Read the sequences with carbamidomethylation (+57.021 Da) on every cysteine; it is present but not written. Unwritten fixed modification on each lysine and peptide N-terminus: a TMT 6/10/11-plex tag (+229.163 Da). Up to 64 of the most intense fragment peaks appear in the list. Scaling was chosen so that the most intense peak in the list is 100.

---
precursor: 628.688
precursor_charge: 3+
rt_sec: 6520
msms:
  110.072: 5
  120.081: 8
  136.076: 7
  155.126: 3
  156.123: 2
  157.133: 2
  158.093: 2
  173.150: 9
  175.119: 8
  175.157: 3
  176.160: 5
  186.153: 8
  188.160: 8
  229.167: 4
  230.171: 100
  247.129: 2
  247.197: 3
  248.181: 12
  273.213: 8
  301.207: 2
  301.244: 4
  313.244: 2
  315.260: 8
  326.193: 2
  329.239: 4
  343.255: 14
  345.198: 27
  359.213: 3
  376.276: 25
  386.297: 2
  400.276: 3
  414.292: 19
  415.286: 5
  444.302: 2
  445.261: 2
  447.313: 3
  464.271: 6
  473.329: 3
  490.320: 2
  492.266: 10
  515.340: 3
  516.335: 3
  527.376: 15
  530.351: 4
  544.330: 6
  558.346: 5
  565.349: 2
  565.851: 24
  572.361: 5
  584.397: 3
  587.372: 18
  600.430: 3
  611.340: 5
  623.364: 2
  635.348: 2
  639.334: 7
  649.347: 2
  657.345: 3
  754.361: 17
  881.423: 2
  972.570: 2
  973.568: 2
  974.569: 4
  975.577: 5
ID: DFFN[+0.9840]GKEPNK
Posterior probability: 0.99
PTMs: deamidation on N4; Cleavages seen: 7 of 9; Source protein: Heat shock protein 70 (EMIHUDRAFT_442092, R1F8P6); Species: Emiliania huxleyi; Precursor neutral mass: 1883.042 Da
Ion assignments: 376.276 -> y1, 490.320 -> y2, 587.372 -> y3, 565.851 -> y6²⁺, 623.364 -> y7²⁺, 345.198 -> b1, 492.266 -> b2, 639.334 -> b3, 754.361 -> b4, 649.347 -> b7²⁺, 464.271 -> a2, 611.340 -> a3, 544.330 -> GKE internal, 120.081 -> Imm-F, 230.171 -> intact tag

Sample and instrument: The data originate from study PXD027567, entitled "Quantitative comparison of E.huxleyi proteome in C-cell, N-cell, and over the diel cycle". Taxon: Emiliania huxleyi. Proteolysis was carried out with trypsin. The instrument in this experiment was Q Exactive HF; ions were fragmented by HCD.